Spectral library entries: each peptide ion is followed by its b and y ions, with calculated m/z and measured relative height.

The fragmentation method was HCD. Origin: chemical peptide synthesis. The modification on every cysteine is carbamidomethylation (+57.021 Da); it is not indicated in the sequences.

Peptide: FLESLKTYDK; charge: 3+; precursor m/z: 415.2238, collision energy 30
m=147.113 i=64 (y(1))
m=261.160 i=30 (b(2))
m=262.140 i=52 (y(2))
m=327.676 i=9 (y(5)^2)
m=384.219 i=11 (y(6)^2)
m=390.202 i=5 (b(3))
m=425.203 i=33 (y(3))
m=427.735 i=70 (y(7)^2)
m=477.234 i=5 (b(4))
m=492.256 i=73 (y(8)^2)
m=526.251 i=100 (y(4))
m=548.798 i=81 (y(9)^2)
m=654.346 i=67 (y(5))
m=767.430 i=28 (y(6))
m=854.462 i=86 (y(7))
m=983.504 i=25 (y(8))

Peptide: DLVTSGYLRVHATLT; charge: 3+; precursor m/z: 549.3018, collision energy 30
m=120.066 i=21 (y(1))
m=229.118 i=100 (b(2))
m=233.150 i=12 (y(2))
m=328.187 i=11 (b(3))
m=334.197 i=3 (y(3))
m=405.234 i=3 (y(4))
m=429.234 i=4 (b(4))
m=537.309 i=2 (y(9)^2)
m=542.293 i=6 (y(5))
m=565.819 i=10 (y(10)^2)
m=609.336 i=25 (y(11)^2)
m=621.336 i=2 (b(11)^2)
m=641.362 i=13 (y(6))
m=656.854 i=2 (b(12)^2)
m=659.859 i=88 (y(12)^2)
m=709.394 i=75 (y(13)^2)
m=797.463 i=5 (y(7))
m=910.547 i=5 (y(8))
m=1130.632 i=5 (y(10))
m=1217.664 i=6 (y(11))

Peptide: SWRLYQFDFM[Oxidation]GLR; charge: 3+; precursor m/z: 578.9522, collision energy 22
m=175.119 i=12 (y(1))
m=246.634 i=4 (y(4)^2)
m=274.119 i=13 (b(2))
m=288.203 i=3 (y(2))
m=320.168 i=40 (y(5)^2)
m=345.224 i=50 (y(3))
m=353.687 i=12 (b(5)^2)
m=377.681 i=18 (y(6)^2)
m=417.716 i=74 (b(6)^2)
m=430.220 i=12 (b(3))
m=451.215 i=37 (y(7)^2)
m=491.251 i=32 (b(7)^2)
m=492.260 i=58 (y(4))
m=515.245 i=19 (y(8)^2)
m=543.304 i=19 (b(4))
m=548.764 i=56 (b(8)^2)
m=596.776 i=5 (y(9)^2)
m=622.298 i=15 (b(9)^2)
m=639.328 i=90 (y(5))
m=653.318 i=1 (y(10)^2)
m=695.816 i=6 (b(10)^2)
m=706.367 i=44 (b(5))
m=731.369 i=36 (y(11)^2)
m=754.355 i=100 (y(6))
m=824.409 i=8 (y(12)^2)
m=834.426 i=67 (b(6))
m=901.424 i=79 (y(7))
m=981.494 i=14 (b(7))
m=1029.482 i=9 (y(8))
m=1096.521 i=23 (b(8))
m=1243.589 i=3 (b(9))

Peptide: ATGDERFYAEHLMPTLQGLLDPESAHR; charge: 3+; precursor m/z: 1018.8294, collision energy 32
m=175.119 i=6 (y(1))
m=348.675 i=1 (y(6)^2)
m=470.247 i=6 (y(4))
m=570.751 i=1 (b(10)^2)
m=630.284 i=3 (b(6))
m=639.281 i=52 (b(11)^2)
m=668.354 i=1 (y(12)^2)
m=695.823 i=34 (b(12)^2)
m=696.342 i=100 (y(6))
m=761.343 i=14 (b(13)^2)
m=767.405 i=7 (y(14)^2)
m=777.353 i=1 (b(7))
m=811.369 i=9 (y(7))
m=832.925 i=1 (y(15)^2)
m=860.393 i=2 (b(15)^2)
m=916.935 i=2 (b(16)^2)
m=924.453 i=10 (y(8))
m=940.416 i=1 (b(8))
m=980.965 i=3 (b(17)^2)
m=1009.475 i=3 (b(18)^2)
m=1011.453 i=4 (b(9))
m=1037.537 i=3 (y(9))
m=1066.017 i=2 (b(19)^2)
m=1094.559 i=17 (y(10))
m=1140.496 i=23 (b(10))
m=1180.073 i=3 (b(21)^2)
m=1222.617 i=8 (y(11))
m=1277.555 i=5 (b(11))
m=1335.702 i=4 (y(12))
m=1390.639 i=6 (b(12))
m=1436.749 i=2 (y(13))
m=1521.679 i=11 (b(13))
m=1533.802 i=18 (y(14))
m=1664.842 i=3 (y(15))

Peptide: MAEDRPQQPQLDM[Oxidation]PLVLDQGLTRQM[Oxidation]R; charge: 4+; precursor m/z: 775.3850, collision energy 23
m=203.085 i=26 (b(2))
m=332.127 i=6 (b(3))
m=478.716 i=44 (b(8)^2)
m=503.267 i=15 (y(8)^2)
m=514.952 i=12 (y(13)^3)
m=527.243 i=6 (b(9)^2)
m=563.964 i=9 (y(14)^3)
m=591.272 i=29 (b(10)^2)
m=602.306 i=6 (y(15)^3)
m=603.255 i=12 (b(5))
m=617.322 i=12 (y(10)^2)
m=640.001 i=3 (y(16)^3)
m=647.814 i=15 (b(11)^2)
m=666.856 i=9 (y(11)^2)
m=705.328 i=15 (b(12)^2)
m=715.038 i=68 (y(18)^3)
m=723.398 i=9 (y(12)^2)
m=757.724 i=3 (y(19)^3)
m=771.925 i=100 (y(13)^2)
m=778.845 i=21 (b(13)^2)
m=828.367 i=15 (b(7))
m=832.761 i=6 (y(21)^3)
m=845.442 i=24 (y(14)^2)
m=902.956 i=44 (y(15)^2)
m=923.137 i=12 (y(23)^3)
m=956.425 i=68 (b(8))
m=959.498 i=35 (y(16)^2)
m=966.152 i=41 (y(24)^3)
m=989.831 i=29 (y(25)^3)
m=1023.527 i=6 (y(17)^2)
m=1072.054 i=41 (y(18)^2)
m=1181.537 i=9 (b(10))
m=1294.621 i=3 (b(11))

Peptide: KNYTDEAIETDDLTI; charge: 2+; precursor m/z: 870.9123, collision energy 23
m=132.102 i=5 (y(1))
m=233.150 i=100 (y(2))
m=346.234 i=6 (y(3))
m=406.208 i=6 (b(3))
m=461.261 i=2 (y(4))
m=507.256 i=6 (b(4))
m=532.748 i=3 (b(9)^2)
m=576.288 i=4 (y(5))
m=583.272 i=6 (b(10)^2)
m=622.283 i=10 (b(5))
m=640.786 i=5 (b(11)^2)
m=677.335 i=11 (y(6))
m=698.299 i=64 (b(12)^2)
m=751.326 i=19 (b(6))
m=754.841 i=27 (b(13)^2)
m=805.365 i=91 (b(14)^2)
m=806.378 i=29 (y(7))
m=822.363 i=29 (b(7))
m=919.462 i=8 (y(8))
m=935.447 i=88 (b(8))
m=1064.490 i=44 (b(9))
m=1165.537 i=10 (b(10))
m=1280.564 i=6 (b(11))
m=1395.591 i=22 (b(12))
m=1508.675 i=17 (b(13))

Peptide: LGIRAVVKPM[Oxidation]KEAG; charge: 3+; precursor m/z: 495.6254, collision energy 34
m=147.076 i=27 (y(2))
m=171.113 i=10 (b(2))
m=284.197 i=1 (b(3))
m=305.705 i=6 (b(6)^2)
m=324.655 i=64 (y(6)^2)
m=355.240 i=1 (b(7)^2)
m=388.702 i=9 (y(7)^2)
m=404.214 i=25 (y(4))
m=419.287 i=4 (b(8)^2)
m=438.236 i=16 (y(8)^2)
m=440.298 i=11 (b(4))
m=467.813 i=7 (b(9)^2)
m=511.335 i=12 (b(5))
m=523.289 i=1 (y(10)^2)
m=541.331 i=3 (b(10)^2)
m=551.249 i=9 (y(5))
m=605.379 i=16 (b(11)^2)
m=610.404 i=71 (b(6))
m=648.302 i=67 (y(6))
m=657.882 i=3 (y(12)^2)
m=669.900 i=12 (b(12)^2)
m=686.392 i=12 (y(13)^2)
m=705.419 i=2 (b(13)^2)
m=709.472 i=100 (b(7))
m=776.397 i=6 (y(7))
m=837.567 i=42 (b(8))
m=875.466 i=2 (y(8))

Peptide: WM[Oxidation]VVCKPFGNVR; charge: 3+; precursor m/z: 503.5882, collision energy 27
m=175.119 i=4 (y(1))
m=334.122 i=23 (b(2))
m=345.190 i=34 (y(6)^2)
m=409.238 i=7 (y(7)^2)
m=433.190 i=9 (b(3))
m=445.252 i=13 (y(4))
m=489.253 i=26 (y(8)^2)
m=532.259 i=5 (b(4))
m=538.787 i=43 (y(9)^2)
m=588.321 i=100 (y(10)^2)
m=592.320 i=14 (y(5))
m=661.839 i=75 (y(11)^2)
m=689.373 i=85 (y(6))
m=692.289 i=2 (b(5))
m=817.468 i=6 (y(7))
m=977.499 i=8 (y(8))
m=1076.567 i=2 (y(9))

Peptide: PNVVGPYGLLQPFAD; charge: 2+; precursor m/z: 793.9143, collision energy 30
m=134.045 i=5 (y(1))
m=205.082 i=11 (y(2))
m=212.103 i=16 (b(2))
m=311.171 i=37 (b(3))
m=352.150 i=10 (y(3))
m=410.240 i=14 (b(4))
m=449.203 i=100 (y(4))
m=467.261 i=7 (b(5))
m=577.262 i=8 (y(5))
m=727.377 i=8 (b(7))
m=784.399 i=9 (b(8))
m=897.483 i=21 (b(9))
m=1010.567 i=12 (b(10))
m=1138.625 i=35 (b(11))
m=1177.589 i=6 (y(11))

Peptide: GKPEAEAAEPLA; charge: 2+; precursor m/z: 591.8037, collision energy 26
m=186.124 i=13 (b(2))
m=203.139 i=4 (y(2))
m=283.176 i=5 (b(3))
m=300.192 i=96 (y(3))
m=412.219 i=3 (b(4))
m=429.234 i=5 (y(4))
m=442.211 i=8 (b(9)^2)
m=483.256 i=5 (b(5))
m=490.738 i=42 (b(10)^2)
m=547.280 i=17 (b(11)^2)
m=571.309 i=2 (y(6))
m=612.299 i=7 (b(6))
m=683.336 i=7 (b(7))
m=700.351 i=2 (y(7))
m=754.373 i=14 (b(8))
m=883.416 i=100 (b(9))
m=980.468 i=2 (b(10))
m=997.484 i=6 (y(10))
m=1093.552 i=2 (b(11))

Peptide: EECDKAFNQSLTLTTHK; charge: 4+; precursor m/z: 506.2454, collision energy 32
m=147.113 i=22 (y(1))
m=193.113 i=2 (y(3)^2)
m=243.637 i=7 (y(4)^2)
m=259.092 i=9 (b(2))
m=284.172 i=30 (y(2))
m=300.179 i=8 (y(5)^2)
m=350.703 i=14 (y(6)^2)
m=385.219 i=26 (y(3))
m=407.245 i=9 (y(7)^2)
m=419.123 i=2 (b(3))
m=450.761 i=12 (y(8)^2)
m=454.245 i=2 (y(12)^3)
m=486.267 i=83 (y(4))
m=514.790 i=6 (y(9)^2)
m=561.730 i=6 (b(9)^2)
m=571.812 i=10 (y(10)^2)
m=588.630 i=5 (y(15)^3)
m=599.351 i=59 (y(5))
m=605.246 i=5 (b(10)^2)
m=645.346 i=6 (y(11)^2)
m=680.865 i=4 (y(12)^2)
m=700.399 i=100 (y(6))
m=712.312 i=3 (b(12)^2)
m=733.282 i=4 (b(6))
m=813.483 i=26 (y(7))
m=880.351 i=3 (b(7))
m=900.515 i=23 (y(8))
m=994.393 i=3 (b(8))

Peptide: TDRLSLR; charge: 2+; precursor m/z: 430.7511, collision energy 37
m=175.119 i=100 (y(1))
m=217.082 i=11 (b(2))
m=288.203 i=9 (y(2))
m=322.714 i=54 (y(5)^2)
m=373.183 i=8 (b(3))
m=375.235 i=26 (y(3))
m=380.227 i=6 (y(6)^2)
m=488.319 i=34 (y(4))
m=573.299 i=18 (b(5))
m=686.383 i=8 (b(6))